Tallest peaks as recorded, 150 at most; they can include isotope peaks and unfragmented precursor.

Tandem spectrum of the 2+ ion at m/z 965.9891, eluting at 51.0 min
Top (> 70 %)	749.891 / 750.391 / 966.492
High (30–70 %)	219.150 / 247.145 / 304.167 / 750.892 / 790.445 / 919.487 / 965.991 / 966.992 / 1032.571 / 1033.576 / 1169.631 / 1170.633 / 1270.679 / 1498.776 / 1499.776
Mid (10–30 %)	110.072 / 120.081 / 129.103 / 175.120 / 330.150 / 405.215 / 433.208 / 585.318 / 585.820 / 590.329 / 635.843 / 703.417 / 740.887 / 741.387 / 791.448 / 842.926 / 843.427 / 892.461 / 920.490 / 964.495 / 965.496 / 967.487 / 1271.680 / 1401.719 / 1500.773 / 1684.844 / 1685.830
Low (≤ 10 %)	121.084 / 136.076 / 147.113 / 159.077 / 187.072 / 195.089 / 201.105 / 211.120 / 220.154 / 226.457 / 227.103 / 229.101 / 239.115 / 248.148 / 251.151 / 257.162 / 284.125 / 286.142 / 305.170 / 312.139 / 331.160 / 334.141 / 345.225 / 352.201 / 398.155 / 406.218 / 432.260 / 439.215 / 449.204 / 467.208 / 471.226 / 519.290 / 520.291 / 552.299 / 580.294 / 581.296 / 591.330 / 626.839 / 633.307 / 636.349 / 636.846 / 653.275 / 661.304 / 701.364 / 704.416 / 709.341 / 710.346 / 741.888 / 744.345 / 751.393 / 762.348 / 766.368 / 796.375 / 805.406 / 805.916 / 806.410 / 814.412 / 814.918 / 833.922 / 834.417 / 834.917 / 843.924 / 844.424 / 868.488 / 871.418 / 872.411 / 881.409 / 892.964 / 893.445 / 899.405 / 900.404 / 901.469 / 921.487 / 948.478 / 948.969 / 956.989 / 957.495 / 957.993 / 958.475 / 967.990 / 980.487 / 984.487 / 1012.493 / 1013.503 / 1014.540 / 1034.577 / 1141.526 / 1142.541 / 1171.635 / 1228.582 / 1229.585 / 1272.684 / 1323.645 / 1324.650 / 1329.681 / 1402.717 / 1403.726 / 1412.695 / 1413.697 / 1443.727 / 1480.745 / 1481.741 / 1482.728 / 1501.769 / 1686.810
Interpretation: FVGEPMTHLESIASSAVR
Posterior probability: 99%
PTMs: none; Calculated monoisotopic mass: 1929.9618 Da; Bonds covered: 16 of 17; Residues whose order the peaks leave open: A16-V17
Annotation: {"110.072": "immonium H", "120.081": "immonium F", "121.084": "immonium F isotope", "159.077": "AS internal", "175.120": "y1", "187.072": "GE internal", "201.105": "PM-CO internal", "211.120": "TH-CO internal", "219.150": "a2", "220.154": "a2 isotope", "227.103": "EP internal", "229.101": "PM internal", "239.115": "TH internal", "247.145": "b2", "248.148": "b2 isotope", "251.151": "HL internal", "257.162": "y2-NH3", "284.125": "GEP internal", "286.142": "VGE internal", "304.167": "b3", "305.170": "b3 isotope", "312.139": "PMT-H2O internal", "330.150": "PMT internal", "345.225": "y3", "352.201": "THL internal", "405.215": "a4", "406.218": "a4 isotope", "432.260": "y4", "433.208": "b4", "467.208": "PMTH internal", "519.290": "y5", "520.291": "y5 isotope", "580.294": "PMTHL internal", "581.296": "PMTHL internal isotope", "585.318": "y11++", "585.820": "y11++ isotope", "590.329": "y6", "591.330": "y6 isotope", "626.839": "y12-H2O++", "633.307": "a6", "635.843": "y12++", "636.349": "y12++ isotope", "636.846": "y12++ 2nd isotope", "661.304": "b6", "701.364": "y13++", "703.417": "y7", "704.416": "y7 isotope", "709.341": "PMTHLE internal", "710.346": "PMTHLE internal isotope", "740.887": "y14-H2O++", "741.387": "y14-H2O++ isotope", "741.888": "y14-H2O++ 2nd isotope", "744.345": "b7-H2O", "749.891": "y14++", "750.391": "y14++ isotope", "750.892": "y14++ 2nd isotope", "751.393": "y14++ 3rd isotope", "762.348": "b7", "790.445": "y8", "791.448": "y8 isotope", "805.406": "y15-H2O++", "814.412": "y15++", "814.918": "y15++ isotope", "833.922": "y16-H2O++", "834.417": "y16-H2O++ isotope", "834.917": "y16-H2O++ 2nd isotope", "842.926": "y16++", "843.427": "y16++ isotope", "843.924": "y16++ 2nd isotope", "844.424": "y16++ 3rd isotope", "871.418": "a8", "881.409": "b8-H2O", "892.461": "y17++", "892.964": "y17++ isotope", "899.405": "b8", "900.404": "b8 isotope", "901.469": "y9-H2O", "919.487": "y9", "920.490": "y9 isotope", "921.487": "y9 2nd isotope", "956.989": "p-H2O++", "957.495": "p-H2O++ isotope", "957.993": "p-H2O++ 2nd isotope", "965.991": "p++", "966.492": "p++ isotope", "966.992": "p++ 2nd isotope", "967.487": "p++ 3rd isotope", "1012.493": "b9", "1013.503": "b9 isotope", "1032.571": "y10", "1033.576": "y10 isotope", "1034.577": "y10 2nd isotope", "1169.631": "y11", "1170.633": "y11 isotope", "1171.635": "y11 2nd isotope", "1228.582": "b11", "1229.585": "b11 isotope", "1270.679": "y12", "1271.680": "y12 isotope", "1272.684": "y12 2nd isotope", "1323.645": "b12-H2O", "1324.650": "b12-H2O isotope", "1401.719": "y13", "1402.717": "y13 isotope", "1403.726": "y13 2nd isotope", "1412.695": "b13", "1413.697": "b13 isotope", "1481.741": "y14-NH3", "1498.776": "y14", "1499.776": "y14 isotope", "1500.773": "y14 2nd isotope", "1501.769": "y14 3rd isotope", "1684.844": "y16"}

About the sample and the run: Peptides were produced with trypsin as the protease. The peptide ions were fragmented by HCD.